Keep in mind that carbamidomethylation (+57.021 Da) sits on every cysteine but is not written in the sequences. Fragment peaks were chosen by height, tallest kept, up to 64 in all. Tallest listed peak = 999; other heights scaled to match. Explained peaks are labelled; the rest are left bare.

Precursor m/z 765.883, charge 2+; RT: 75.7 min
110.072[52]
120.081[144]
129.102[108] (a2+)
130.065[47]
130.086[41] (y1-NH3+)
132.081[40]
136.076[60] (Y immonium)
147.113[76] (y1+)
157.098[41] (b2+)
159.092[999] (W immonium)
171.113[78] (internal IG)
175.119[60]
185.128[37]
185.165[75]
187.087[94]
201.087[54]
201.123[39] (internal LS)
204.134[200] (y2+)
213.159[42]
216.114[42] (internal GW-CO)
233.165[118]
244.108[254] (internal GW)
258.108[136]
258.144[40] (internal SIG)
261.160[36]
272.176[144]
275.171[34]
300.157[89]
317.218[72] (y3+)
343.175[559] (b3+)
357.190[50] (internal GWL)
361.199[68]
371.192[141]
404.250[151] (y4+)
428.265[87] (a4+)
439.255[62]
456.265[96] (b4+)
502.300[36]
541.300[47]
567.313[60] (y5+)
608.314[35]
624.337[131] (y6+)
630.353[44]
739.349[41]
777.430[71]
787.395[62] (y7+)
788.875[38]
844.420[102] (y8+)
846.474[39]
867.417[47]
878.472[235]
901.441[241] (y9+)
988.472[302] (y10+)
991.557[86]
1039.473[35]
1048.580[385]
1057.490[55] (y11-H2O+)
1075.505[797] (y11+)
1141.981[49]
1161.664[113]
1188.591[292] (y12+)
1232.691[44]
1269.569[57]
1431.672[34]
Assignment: VGWLSSGGYGYSIGK - almost certain
PTMs: none; Elemental formula: C71H103N17O21; Monoisotopic mass: 1529.7514 Da; Bond coverage: 13 of 14; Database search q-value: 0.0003; Observed mass: 1529.751 Da; Order not fixed by the main ion series: V1-G2

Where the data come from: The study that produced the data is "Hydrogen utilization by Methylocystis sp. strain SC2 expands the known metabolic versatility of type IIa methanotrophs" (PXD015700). Species sampled: Methylocystis hydrogenophila. Digest: trypsin. Mass spectrometer: Q Exactive.